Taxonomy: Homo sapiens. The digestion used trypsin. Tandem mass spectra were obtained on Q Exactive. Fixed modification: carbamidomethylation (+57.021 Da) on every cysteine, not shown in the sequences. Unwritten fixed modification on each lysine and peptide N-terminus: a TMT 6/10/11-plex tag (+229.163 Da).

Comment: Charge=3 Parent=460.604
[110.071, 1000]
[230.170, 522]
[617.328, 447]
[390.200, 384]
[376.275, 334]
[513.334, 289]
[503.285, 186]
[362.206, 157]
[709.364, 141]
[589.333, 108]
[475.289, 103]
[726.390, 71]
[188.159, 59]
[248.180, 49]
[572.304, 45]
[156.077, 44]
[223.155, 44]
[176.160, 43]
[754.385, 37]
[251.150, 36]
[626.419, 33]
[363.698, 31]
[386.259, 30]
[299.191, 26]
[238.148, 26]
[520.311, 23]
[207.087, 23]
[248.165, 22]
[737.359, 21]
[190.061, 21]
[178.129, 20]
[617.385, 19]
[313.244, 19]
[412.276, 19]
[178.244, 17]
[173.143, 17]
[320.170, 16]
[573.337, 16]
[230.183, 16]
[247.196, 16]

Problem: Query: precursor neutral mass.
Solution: Evaluating 3 × (m/z − 1.00728) gives 1378.790 Da.

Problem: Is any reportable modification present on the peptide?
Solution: No, there is none to report.

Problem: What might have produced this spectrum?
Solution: CINHLHK
Certainty: near certain, 99%

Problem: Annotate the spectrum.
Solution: H immonium at 110.071, whole tag at 230.170, b3 at 617.328, b1 at 390.200, y1 at 376.275, y2 at 513.334, b2 at 503.285, a1 at 362.206, a3 at 589.333, a2 at 475.289, a4 at 726.390, internal HL-CO at 223.155, b4 at 754.385, internal HL at 251.150, y3 at 626.419, b4-NH3 at 737.359

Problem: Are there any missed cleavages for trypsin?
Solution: There are none.

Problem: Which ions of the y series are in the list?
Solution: y1, y2 and y3.

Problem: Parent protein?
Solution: Scaffold attachment factor B1 (SAFB, Q15424), residues 463 to 469.